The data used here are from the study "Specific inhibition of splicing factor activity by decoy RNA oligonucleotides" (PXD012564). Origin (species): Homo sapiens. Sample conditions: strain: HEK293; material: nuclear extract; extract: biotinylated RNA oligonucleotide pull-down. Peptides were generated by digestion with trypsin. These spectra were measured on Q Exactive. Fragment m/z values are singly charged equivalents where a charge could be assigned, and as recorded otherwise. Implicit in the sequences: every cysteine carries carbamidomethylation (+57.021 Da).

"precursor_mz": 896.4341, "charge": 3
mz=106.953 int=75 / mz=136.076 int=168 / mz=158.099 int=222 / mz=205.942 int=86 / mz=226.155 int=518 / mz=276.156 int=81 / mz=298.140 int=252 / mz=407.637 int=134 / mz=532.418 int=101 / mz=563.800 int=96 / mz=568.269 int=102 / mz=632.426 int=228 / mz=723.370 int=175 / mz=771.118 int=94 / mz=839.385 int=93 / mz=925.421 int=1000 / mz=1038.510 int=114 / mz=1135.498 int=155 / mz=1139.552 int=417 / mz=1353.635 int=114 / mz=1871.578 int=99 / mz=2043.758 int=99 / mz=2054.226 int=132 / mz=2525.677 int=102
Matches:
1) DTVPKPPLYCYDVTISDGVYQEK (0.90)
Modifications: only the fixed ones
Chemical formula: C121H183N27O40S
Calculated monoisotopic mass: 2686.2836 Da
Precursor mass error: -1.2 ppm
Explained intensity: 61%
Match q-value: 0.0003
Fragment ions: y2 at 276.156 | y6 at 723.370 | y8 at 925.421 | y9 at 1038.510 | y10 at 1139.552 | y12 at 1353.635 | b3-H2O at 298.140 | int(PK) at 226.155 | imm. Y at 136.076